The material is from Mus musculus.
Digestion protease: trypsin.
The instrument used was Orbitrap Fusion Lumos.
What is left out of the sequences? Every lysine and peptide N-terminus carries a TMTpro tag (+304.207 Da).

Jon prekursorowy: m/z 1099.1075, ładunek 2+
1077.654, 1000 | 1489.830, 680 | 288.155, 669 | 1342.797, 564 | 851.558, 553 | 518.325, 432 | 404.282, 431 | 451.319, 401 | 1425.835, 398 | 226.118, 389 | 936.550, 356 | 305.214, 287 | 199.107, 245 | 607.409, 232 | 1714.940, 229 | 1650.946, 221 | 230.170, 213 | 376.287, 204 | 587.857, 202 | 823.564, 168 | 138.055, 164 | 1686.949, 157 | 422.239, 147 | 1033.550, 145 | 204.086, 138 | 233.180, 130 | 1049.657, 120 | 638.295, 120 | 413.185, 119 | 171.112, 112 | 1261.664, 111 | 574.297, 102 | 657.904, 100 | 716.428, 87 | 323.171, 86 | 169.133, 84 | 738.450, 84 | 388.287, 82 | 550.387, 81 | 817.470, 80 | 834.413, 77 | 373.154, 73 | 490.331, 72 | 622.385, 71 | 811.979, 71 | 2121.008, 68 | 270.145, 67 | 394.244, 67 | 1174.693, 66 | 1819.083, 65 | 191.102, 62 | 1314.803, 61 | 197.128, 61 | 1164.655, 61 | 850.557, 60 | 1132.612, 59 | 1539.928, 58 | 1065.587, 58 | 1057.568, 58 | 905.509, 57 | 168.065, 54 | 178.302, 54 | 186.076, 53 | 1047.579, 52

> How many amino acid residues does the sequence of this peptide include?
It has 15 residues.

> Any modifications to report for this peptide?
Yes, the peptide carries deamidation on Q9.

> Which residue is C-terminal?
Lysine (K)

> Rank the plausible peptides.
  VNPTTSEVQ[+0.9840]PTMGVK, 0.99

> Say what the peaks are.
305.214  cleaved tag
376.287  a1
404.282  b1
451.319  y1
490.331  a2
518.325  b2
550.387  y2
607.409  y3
716.428  b4
738.450  y4
817.470  b5
936.550  y6
1033.550  b7
1047.579  y7-H2O
1065.587  y7
1132.612  b8
1164.655  y8
1261.664  b9

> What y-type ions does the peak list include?
y1, y2, y3, y4, y6, y7 and y8.

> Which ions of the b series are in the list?
b1, b2, b4, b5, b7, b8 and b9.